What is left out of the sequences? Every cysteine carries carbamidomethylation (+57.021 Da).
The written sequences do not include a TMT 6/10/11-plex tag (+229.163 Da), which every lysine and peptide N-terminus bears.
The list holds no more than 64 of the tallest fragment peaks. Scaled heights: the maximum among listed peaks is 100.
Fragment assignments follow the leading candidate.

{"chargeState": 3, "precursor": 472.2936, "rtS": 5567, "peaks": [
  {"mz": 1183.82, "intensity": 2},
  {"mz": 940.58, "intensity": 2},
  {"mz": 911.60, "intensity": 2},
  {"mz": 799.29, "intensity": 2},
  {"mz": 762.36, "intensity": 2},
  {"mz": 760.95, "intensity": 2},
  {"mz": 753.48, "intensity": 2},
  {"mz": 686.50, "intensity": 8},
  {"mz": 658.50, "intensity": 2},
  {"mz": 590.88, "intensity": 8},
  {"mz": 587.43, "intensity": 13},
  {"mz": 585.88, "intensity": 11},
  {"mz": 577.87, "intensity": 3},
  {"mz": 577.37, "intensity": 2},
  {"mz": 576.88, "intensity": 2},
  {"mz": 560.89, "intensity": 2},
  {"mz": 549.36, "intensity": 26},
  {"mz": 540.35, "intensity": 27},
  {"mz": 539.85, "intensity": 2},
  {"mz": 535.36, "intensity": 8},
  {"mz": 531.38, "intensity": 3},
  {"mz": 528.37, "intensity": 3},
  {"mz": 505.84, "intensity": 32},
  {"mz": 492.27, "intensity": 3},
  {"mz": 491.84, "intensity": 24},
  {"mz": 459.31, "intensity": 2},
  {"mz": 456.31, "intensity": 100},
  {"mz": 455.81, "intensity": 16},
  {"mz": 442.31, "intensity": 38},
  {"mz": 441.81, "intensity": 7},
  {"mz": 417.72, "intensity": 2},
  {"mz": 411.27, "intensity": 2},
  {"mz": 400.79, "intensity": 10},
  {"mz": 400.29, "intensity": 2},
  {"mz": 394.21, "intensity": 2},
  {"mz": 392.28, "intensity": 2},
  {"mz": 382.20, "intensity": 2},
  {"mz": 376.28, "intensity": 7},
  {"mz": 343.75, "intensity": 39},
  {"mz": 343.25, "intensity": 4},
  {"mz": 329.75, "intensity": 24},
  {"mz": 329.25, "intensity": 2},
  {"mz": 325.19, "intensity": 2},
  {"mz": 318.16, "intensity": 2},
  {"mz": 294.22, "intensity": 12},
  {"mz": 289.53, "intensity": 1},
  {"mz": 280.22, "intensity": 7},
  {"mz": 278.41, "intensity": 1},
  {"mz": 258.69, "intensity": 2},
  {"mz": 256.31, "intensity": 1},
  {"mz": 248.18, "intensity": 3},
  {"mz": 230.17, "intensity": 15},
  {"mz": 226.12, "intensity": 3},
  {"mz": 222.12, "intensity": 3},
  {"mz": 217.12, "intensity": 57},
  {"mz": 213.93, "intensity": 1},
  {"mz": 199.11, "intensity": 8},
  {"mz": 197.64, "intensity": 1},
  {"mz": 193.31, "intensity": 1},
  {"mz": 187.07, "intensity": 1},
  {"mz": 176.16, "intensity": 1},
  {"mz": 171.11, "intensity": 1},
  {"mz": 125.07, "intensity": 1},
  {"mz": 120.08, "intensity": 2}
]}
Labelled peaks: y2-18 at 199.11; y2 at 217.12; internal-PQ at 226.12; tag ion at 230.17; b1^2 at 294.22; y3 at 318.16; internal-VPQ at 325.19; b2^2 at 343.75; b3^2 at 392.28; b4^2 at 456.31; b5^2 at 505.84; b6-18^2 at 540.35; b6^2 at 549.36; b1 at 587.43; b7-18^2 at 590.88; a2 at 658.50; b2 at 686.50; b4 at 911.60
Peptide: KVPQVSTPT
Confidence in the match: 99%
PTMs: only the fixed ones
Elemental formula: C58[13C]8H113N13[15N]2O18
Theoretical neutral mass: 1413.8597 Da
Bond coverage: 7 of 8
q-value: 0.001
Neutral mass: 1413.859 Da
Peptide ends: one end was not made by the enzyme
Stretches of unproven order: P8-T9

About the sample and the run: Sample species: Homo sapiens. Experimental condition: material: lung tissue; clinical group: never-smoker lung adenocarcinoma without EGFR or ALK alteration; extract: tryptic peptides, high-pH reversed-phase fraction, global proteome; fraction: 12. Cleavage enzyme: trypsin. Acquisition details: instrument Q Exactive, fragmentation HCD.